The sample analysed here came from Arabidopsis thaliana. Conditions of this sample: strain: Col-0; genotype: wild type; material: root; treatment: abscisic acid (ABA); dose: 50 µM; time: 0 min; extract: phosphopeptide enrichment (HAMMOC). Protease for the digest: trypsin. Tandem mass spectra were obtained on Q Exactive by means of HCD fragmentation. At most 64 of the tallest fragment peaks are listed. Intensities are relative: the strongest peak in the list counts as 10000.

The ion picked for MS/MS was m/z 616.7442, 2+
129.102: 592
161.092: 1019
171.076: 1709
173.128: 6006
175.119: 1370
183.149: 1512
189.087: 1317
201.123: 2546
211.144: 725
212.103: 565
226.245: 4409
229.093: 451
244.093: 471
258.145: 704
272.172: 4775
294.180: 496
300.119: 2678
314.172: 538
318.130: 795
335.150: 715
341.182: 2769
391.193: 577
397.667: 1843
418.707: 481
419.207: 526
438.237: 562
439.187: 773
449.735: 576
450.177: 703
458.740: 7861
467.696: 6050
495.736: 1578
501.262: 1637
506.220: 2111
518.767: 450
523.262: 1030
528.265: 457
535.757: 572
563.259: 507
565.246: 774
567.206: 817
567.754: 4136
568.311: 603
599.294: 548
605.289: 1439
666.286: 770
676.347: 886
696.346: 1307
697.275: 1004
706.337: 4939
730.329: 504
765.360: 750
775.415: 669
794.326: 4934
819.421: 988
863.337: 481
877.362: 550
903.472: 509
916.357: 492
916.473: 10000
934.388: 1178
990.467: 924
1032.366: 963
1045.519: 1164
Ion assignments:
y1 +R	175.119
y2 +P	272.172
y5 +PM[+15.9949]T[+79.9663]	697.275
y6 +P	794.326
y6 2+	397.667
y8 +GT[+79.9663]	1032.366
b2 +SI	201.123
b3 +G	258.145
y5-H3PO4	599.294
y6-H3PO4	696.346
y6-CH4SO	730.329
y7-H3PO4	877.362
y7-H3PO4 2+	439.187
y8-H3PO4	934.388
y8-H3PO4 2+	467.696
b4-H3PO4	341.182
b5-H3PO4	438.237
b8-H3PO4	863.337
a2	173.128
parent-H3PO4 2+	567.754
Rank 1: SIGT[+79.9663]PPM[+15.9949]T[+79.9663]PR [99%]
Modified residues: phosphorylation on T4, oxidation on M7 and phosphorylation on T8
Chemical formula: C45H79N13O21P2S
Calculated monoisotopic mass: 1231.4709 Da
Precursor mass error: +2.4 ppm
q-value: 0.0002
Residues the ladder does not order: S1-I2, P6-T8
Likely co-fragmented peptide: TSEPITVDTDR (2+), giving b2 189.087, b3 318.130, y3 391.193, y4 506.220, b5 528.265, y5 605.289, y6 706.337, y7 819.421, y8 916.473, y9 1045.519